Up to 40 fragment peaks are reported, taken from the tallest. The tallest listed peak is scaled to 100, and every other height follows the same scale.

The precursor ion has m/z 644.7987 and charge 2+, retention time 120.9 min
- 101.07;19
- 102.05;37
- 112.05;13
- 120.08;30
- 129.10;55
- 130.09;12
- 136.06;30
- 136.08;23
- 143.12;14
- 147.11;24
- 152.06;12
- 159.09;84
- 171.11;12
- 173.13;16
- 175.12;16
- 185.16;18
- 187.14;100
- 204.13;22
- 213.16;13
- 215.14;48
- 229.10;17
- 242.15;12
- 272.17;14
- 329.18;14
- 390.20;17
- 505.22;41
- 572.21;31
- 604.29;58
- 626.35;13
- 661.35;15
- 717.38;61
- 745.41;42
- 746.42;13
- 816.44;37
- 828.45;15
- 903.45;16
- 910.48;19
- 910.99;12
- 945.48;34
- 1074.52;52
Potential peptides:
- C[Pyro-carbamidomethyl]LEWLVDGEGK (prob. 70%)
Fragment assignments: 102.05 immonium E | 129.10 y1-H2O | 130.09 y1-NH3 | 147.11 y1 | 159.09 immonium W | 204.13 y2 | 229.10 a2 | 390.20 y4 | 505.22 y5 | 572.21 b4 | 604.29 y6 | 717.38 y7 | 903.45 y8

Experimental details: enzyme=trypsin. Which instrument and fragmentation? Orbitrap Exploris 480 and HCD.